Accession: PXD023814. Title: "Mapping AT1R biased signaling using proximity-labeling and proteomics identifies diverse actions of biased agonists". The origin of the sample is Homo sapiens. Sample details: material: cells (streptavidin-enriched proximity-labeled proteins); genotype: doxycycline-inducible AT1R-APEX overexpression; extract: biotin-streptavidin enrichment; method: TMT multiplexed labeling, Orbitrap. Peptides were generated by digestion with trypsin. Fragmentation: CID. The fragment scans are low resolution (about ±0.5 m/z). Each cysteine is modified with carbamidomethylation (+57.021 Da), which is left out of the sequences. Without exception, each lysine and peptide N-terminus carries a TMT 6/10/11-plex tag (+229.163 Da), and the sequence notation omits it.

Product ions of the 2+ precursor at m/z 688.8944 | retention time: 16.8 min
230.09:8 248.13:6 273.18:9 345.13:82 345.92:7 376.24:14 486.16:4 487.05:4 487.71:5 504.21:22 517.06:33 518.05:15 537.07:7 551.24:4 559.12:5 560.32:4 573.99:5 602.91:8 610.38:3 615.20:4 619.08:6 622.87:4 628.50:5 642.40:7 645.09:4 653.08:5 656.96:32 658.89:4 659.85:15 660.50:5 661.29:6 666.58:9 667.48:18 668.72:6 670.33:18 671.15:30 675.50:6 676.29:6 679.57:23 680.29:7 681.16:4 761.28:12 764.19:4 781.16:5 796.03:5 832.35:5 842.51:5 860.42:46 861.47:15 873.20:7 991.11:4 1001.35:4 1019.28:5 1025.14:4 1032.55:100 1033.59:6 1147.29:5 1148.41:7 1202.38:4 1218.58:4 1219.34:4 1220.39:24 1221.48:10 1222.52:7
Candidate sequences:
  N[+0.9840]GDVTGVQK (0.99)
Elemental formula: C53[13C]8H103N13[15N]2O20; Theoretical neutral mass: 1375.7713 Da; Mass error: +2.1 ppm; Intensity explained: 50%; Backbone bonds with an ion: 6 of 8; Protein: Caskin-2 (CASKIN2, Q8WXE0); Position in protein: 13-21; Protein's organism: Homo sapiens; Order not fixed by the main ion series: G2-D3, G6-V7
Matched peaks:
b(1): 345.13
y(1): 376.24
y(2)-18: 486.16
y(2): 504.21
b(3): 517.06
y(4): 660.50
prec-18^2: 679.57
y(5): 761.28
y(6)-18: 842.51
y(6): 860.42
y(6) isotope: 861.47
b(7): 873.20
b(8): 1001.35
y(8): 1032.55
y(8) isotope: 1033.59